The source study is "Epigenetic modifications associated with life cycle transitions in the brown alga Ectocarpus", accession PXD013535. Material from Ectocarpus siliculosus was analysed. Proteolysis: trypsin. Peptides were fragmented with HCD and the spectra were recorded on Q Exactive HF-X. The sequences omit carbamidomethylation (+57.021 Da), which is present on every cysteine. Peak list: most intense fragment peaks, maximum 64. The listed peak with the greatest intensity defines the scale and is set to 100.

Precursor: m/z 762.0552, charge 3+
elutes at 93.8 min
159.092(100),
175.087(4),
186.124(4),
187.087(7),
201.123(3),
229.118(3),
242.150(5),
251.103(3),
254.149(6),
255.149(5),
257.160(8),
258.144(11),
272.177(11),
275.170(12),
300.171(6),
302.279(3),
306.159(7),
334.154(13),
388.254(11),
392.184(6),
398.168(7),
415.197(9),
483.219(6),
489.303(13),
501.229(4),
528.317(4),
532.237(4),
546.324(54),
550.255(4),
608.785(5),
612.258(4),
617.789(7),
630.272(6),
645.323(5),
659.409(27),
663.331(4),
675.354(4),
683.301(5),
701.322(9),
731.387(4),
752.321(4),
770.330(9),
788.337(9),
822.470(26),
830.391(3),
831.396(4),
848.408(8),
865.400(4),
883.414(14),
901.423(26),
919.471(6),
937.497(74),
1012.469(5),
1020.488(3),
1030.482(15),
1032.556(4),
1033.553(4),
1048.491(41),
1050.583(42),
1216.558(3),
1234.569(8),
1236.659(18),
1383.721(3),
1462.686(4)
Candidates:
#1 EAGKDEASLFWLDYLGTLQK (0.99)
Calculated mass: 2283.1423 Da; Precursor error: +0.6 ppm; Intensity explained: 85%; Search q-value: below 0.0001; From protein: Proteasome subunit beta (Esi_0014_0173, D8LF06); Residues: 110-129
Fragment annotation:
275.170  y2
388.254  y3
489.303  y4
546.324  y5
659.409  y6
822.470  y7
937.497  y8
1050.583  y9
1236.659  y10
1383.721  y11
501.229  b5
630.272  b6
788.337  b8
901.423  b9
1048.491  b10
1234.569  b11
617.789  b11++
1462.686  b13
257.160  y2-H2O
258.144  y2-NH3
528.317  y5-H2O
1033.553  y9-NH3
483.219  b5-H2O
612.258  b6-H2O
683.301  b7-H2O
770.330  b8-H2O
883.414  b9-H2O
1030.482  b10-H2O
1216.558  b11-H2O
608.785  b11-H2O++
186.124  internal GK
201.123  internal SL
229.118  internal LD
242.150  internal LQ
272.177  internal WL-CO
300.171  internal WL
306.159  internal FW-CO
334.154  internal FW
392.184  internal LDY
415.197  internal WLD
159.092  Imm-W